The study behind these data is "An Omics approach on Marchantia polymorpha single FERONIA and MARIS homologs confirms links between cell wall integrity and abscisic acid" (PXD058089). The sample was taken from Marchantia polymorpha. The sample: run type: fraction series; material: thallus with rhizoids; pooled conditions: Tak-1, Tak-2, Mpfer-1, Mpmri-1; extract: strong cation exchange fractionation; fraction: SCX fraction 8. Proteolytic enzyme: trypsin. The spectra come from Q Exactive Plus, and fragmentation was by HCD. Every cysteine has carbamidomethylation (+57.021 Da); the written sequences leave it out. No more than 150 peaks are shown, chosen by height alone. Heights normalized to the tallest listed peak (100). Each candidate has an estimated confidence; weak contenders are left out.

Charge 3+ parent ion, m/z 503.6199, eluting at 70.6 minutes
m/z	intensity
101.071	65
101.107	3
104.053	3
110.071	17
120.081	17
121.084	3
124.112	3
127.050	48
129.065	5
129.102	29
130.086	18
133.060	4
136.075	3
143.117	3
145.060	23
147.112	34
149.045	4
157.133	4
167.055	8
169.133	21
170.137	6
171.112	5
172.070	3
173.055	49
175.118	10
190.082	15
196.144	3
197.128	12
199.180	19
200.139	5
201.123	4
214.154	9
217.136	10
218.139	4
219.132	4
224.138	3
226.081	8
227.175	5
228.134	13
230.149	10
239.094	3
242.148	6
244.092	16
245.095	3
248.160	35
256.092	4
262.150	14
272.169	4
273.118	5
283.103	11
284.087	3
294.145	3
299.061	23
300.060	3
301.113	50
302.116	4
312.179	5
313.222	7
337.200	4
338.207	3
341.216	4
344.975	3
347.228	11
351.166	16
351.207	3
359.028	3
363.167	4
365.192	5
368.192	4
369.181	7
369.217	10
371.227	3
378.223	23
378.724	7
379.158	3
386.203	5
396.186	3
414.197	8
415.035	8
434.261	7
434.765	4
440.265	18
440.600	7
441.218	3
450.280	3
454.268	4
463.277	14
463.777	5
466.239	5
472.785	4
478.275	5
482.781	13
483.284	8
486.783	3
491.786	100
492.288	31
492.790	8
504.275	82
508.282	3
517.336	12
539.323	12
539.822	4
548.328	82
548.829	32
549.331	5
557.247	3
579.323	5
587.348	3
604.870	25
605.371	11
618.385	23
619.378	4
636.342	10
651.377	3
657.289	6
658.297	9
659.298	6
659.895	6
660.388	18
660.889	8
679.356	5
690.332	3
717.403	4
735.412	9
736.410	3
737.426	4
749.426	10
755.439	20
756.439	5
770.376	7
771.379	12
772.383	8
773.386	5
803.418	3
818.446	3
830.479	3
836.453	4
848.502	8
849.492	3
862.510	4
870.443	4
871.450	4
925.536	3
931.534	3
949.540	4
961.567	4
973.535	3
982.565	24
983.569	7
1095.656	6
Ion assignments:
147.112 y1 +K
248.160 y2 +T
347.228 y3 +V
517.336 y5 +GI
618.385 y6 +T
755.439 y7 +H
378.223 y7(2+)
925.536 y9 +GL
463.277 y9(2+)
982.565 y10 +G
491.786 y10(2+)
1095.656 y11 +L
548.328 y11(2+)
604.870 y12(2+) +L
173.055 b2 +GD
301.113 b3 +Q
414.197 b4 +L
129.102 y1-18
130.086 y1-17
230.149 y2-18
737.426 y7-18
369.217 y7-18(2+)
454.268 y9-18(2+)
482.781 y10-18(2+)
539.323 y11-18(2+)
659.895 y13-18(2+)
660.388 y13-17(2+)
717.403 y14-18(2+)
283.103 b3-18
284.087 b3-17
396.186 b4-18
145.060 a2
273.118 a3
386.203 a4
143.117 LG-28 internal
171.112 LG internal
199.180 LL-28 internal
201.123 VT internal
214.154 QL-28 internal
227.175 LL internal
228.134 LGG internal
242.148 QL internal
244.092 DQ internal
341.216 LLGG internal
365.192 GGLH internal
371.227 TGIV internal
101.071 immonium Q
101.107 immonium K
110.071 immonium H
245.095 DQ internal 13C
302.116 b3 13C
378.724 y7(2+) 13C
463.777 y9(2+) 13C
483.284 y10-18(2+) 13C
492.288 y10(2+) 13C
492.790 y10(2+) 13C2
539.822 y11-18(2+) 13C
548.829 y11(2+) 13C
549.331 y11(2+) 13C2
605.371 y12(2+) 13C
660.889 y13-17(2+) 13C
756.439 y7 13C
983.569 y10 13C
Likeliest peptide: GDQLLGGLHTGIVTK
Posterior probability: 0.99
Other possibilities: none found
Modifications: none
Molecular formula: C66H113N19O21
Mass error: +1.3 ppm
Bond coverage: 11 of 14
Taxon: Marchantia polymorpha
Order not fixed by the main ion series: G1-D2, G7-L8, G11-I12